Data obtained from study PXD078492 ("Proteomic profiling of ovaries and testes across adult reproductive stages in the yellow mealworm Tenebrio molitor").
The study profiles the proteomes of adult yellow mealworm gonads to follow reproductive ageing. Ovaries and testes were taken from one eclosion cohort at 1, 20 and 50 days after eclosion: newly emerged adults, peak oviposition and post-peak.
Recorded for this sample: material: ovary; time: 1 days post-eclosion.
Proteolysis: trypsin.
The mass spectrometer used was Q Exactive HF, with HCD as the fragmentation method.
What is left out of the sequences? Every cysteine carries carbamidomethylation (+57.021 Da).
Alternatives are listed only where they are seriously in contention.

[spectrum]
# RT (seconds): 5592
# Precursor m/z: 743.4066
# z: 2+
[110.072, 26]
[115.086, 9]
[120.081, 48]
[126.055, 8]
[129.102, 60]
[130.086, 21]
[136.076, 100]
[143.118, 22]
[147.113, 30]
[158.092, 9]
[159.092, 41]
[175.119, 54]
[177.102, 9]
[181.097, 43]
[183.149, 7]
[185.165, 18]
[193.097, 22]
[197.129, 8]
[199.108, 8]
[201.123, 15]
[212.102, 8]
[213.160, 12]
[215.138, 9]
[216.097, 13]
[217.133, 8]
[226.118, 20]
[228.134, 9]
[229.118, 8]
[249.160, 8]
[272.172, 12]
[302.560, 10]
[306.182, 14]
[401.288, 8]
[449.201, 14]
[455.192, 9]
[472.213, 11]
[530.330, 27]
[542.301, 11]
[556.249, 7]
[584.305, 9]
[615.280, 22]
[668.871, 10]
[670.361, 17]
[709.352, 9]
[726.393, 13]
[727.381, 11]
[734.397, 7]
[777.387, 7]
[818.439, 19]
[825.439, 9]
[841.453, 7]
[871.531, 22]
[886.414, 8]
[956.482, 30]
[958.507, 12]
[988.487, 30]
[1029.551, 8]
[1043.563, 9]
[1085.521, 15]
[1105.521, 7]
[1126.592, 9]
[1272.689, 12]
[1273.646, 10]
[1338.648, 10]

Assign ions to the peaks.
y1 +R: 175.119
y3 +IL: 401.288
y4 +E: 530.330
y7 +ILD: 871.531
y9 +GD: 1043.563
y11 +TQ: 1272.689
b6: 615.280
b8 +IL: 841.453
b9 +D: 956.482
b10 +E: 1085.521
y1-NH3: 158.092
precursor-H2O++: 734.397

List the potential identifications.
* GRTQGDILDEILR | high, 99%

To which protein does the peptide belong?
56 kDa early-staged encapsulation-inducing protein (enp-2, Q9Y1W6), residues 106 to 118 (shared; other genes: 1).